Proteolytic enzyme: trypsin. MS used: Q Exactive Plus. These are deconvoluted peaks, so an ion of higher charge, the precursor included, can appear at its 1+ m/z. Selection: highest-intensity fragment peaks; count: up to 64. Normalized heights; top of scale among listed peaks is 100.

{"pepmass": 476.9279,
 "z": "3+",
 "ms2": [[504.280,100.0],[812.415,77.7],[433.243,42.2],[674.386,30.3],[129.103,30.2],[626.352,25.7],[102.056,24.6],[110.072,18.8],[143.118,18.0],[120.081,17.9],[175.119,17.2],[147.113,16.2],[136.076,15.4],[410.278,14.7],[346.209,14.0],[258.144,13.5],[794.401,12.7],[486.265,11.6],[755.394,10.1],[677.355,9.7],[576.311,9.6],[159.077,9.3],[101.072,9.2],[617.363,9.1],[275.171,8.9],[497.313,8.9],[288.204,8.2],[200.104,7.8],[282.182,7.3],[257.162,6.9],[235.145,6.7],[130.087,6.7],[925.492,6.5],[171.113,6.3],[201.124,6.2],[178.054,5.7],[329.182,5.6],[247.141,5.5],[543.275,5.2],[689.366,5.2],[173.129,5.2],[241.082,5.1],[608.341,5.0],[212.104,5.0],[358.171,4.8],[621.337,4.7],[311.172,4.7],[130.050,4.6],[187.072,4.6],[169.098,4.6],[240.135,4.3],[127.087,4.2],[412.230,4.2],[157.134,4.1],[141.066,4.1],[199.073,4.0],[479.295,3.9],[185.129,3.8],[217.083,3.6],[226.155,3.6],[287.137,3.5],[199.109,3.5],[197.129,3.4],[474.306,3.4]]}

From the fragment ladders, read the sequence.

For the precursor at m/z 476.9279 in charge state 3+, the neutral mass is 1427.762 Da.

The y ions, taken from the C-terminus, build up from water plus a proton (19.018):
y1 147.113: +128.095 = K
y2 275.171: +128.058 = Q
y3 346.209: +71.038 = A
y4 433.243: +87.034 = S
y5 504.280: +71.037 = A
y6 617.363: +113.083 = L/I
y7 674.386: +57.023 = G
Difference between MH+ and the last y ion: 754.38 = an open gap

b-ion series, N-terminus onward, starting at 1.007 (a proton):
b2 226.155: +225.148 = a gap that fits K + P (order open)
b4 410.278: +184.123 = a gap that fits A + L/I (order open)
b5 497.313: +87.035 = S
b6 626.352: +129.039 = E
b7 755.394: +129.042 = E
b8 812.415: +57.021 = G
b9 925.492: +113.077 = L/I

Putting the steps together: [225.148][184.123]SEEGLASAQK. This is not a full sequence. Mass does not tell L from I, so L stands for either.

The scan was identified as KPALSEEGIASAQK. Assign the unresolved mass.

225.148: KP, 225.148 by calculation
184.123: AL, 184.121 by calculation
Total: 1427.762 Da calculated, 1427.762 Da from the precursor.

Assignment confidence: near certain
Labelled peaks:
- imm. Q, 101.072
- imm. E, 102.056
- y1-H2O, 129.103
- y1-NH3, 130.087
- int. AS-H2O, 141.066
- int. GI-CO, 143.118
- y1, 147.113
- int. AL-CO, 157.134
- int. AS, 159.077
- int. PA, 169.098
- int. GI, 171.113
- int. LS-CO, 173.129
- int. AL, 185.129
- int. EG, 187.072
- b4-NH3 2+, 197.129
- int. SE-H2O, 199.073
- int. AQ, 200.104
- int. LS, 201.124
- int. SE, 217.083
- b2, 226.155
- y2-H2O, 257.162
- y2-NH3, 258.144
- y2, 275.171
- int. PAL, 282.182
- int. SAQ, 287.137
- y3-NH3, 329.182
- y3, 346.209
- int. ASAQ, 358.171
- b4, 410.278
- y4, 433.243
- b5-H2O, 479.295
- y5-H2O, 486.265
- b5, 497.313
- y5, 504.280
- b6-H2O, 608.341
- y6, 617.363
- b6, 626.352
- y7, 674.386
- b7, 755.394
- b8-H2O, 794.401
- b8, 812.415
- b9, 925.492